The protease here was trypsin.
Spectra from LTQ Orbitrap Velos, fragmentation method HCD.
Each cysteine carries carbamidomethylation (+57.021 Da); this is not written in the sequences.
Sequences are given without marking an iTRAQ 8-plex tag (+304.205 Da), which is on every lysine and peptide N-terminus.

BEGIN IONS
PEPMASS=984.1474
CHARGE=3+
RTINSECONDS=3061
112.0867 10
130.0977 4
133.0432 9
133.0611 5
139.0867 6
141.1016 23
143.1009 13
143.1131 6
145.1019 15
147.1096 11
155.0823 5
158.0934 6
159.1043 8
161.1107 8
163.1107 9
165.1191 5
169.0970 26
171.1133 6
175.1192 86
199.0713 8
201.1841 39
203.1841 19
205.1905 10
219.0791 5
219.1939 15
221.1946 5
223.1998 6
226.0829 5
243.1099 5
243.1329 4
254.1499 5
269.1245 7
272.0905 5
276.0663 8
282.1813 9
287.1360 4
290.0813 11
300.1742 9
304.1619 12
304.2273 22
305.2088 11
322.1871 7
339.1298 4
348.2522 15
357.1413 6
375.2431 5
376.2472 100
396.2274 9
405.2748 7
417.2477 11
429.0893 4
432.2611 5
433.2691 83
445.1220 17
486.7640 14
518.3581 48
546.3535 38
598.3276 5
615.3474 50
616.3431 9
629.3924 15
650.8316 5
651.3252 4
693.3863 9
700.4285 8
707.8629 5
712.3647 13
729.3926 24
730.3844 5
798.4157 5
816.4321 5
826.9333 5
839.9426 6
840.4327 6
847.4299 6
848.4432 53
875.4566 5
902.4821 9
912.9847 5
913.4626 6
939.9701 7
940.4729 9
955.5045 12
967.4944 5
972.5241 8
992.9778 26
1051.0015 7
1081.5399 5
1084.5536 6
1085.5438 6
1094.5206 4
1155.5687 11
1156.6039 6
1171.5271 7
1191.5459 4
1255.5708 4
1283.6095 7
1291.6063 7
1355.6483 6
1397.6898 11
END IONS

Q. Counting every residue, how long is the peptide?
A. 24 residues in total.

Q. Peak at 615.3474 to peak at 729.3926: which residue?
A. Measured gap 114.0452 versus residue mass 114.0429: a match to asparagine (N).

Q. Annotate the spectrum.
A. 112.0867: immonium R-NH3, 133.0432: immonium C(cam), 141.1016: int PA-CO, 158.0934: y(1)-NH3, 169.0970: int PA, 171.1133: int GI, 175.1192: y(1), 219.0791: int M[Oxidation]A, 243.1099: int NQ, 243.1329: int LE, 276.0663: int DC, 282.1813: int PAL, 287.1360: y(2)-NH3, 290.0813: int CE, 304.1619: y(2), 305.2088: cleaved tag, 348.2522: a(1), 376.2472: b(1), 396.2274: int PALN, 405.2748: a(2), 417.2477: y(3), 433.2691: b(2), 486.7640: y(8)^2+, 518.3581: a(3), 546.3535: b(3), 598.3276: y(5)-NH3, 615.3474: y(5), 616.3431: y(5) M+1, 629.3924: b(4)-CH4SO, 650.8316: y(11)^2+, 651.3252: y(11)^2+ M+1, 693.3863: b(4), 700.4285: b(5)-CH4SO, 707.8629: y(12)^2+, 712.3647: y(6)-NH3, 729.3926: y(6), 730.3844: y(6) M+1, 839.9426: y(15)-NH3^2+, 840.4327: y(15)-NH3^2+ M+1, 848.4432: y(15)^2+, 902.4821: b(7)-CH4SO, 912.9847: y(16)^2+, 955.5045: y(8)-NH3, 972.5241: y(8), 992.9778: y(17)^2+, 1084.5536: y(9)-NH3, 1085.5438: y(9)-NH3 M+1, 1155.5687: y(10)-NH3, 1255.5708: b(9), 1283.6095: y(11)-NH3, 1397.6898: y(12)-NH3

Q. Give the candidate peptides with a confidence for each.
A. AGIM[Oxidation]ASDCEPALNQAESRNPTLER - 99%

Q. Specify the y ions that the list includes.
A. y1, y2, y3, y5, y6, y8, y11, y12, y15, y16 and y17.

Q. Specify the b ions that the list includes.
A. b1, b2, b3, b4 and b9.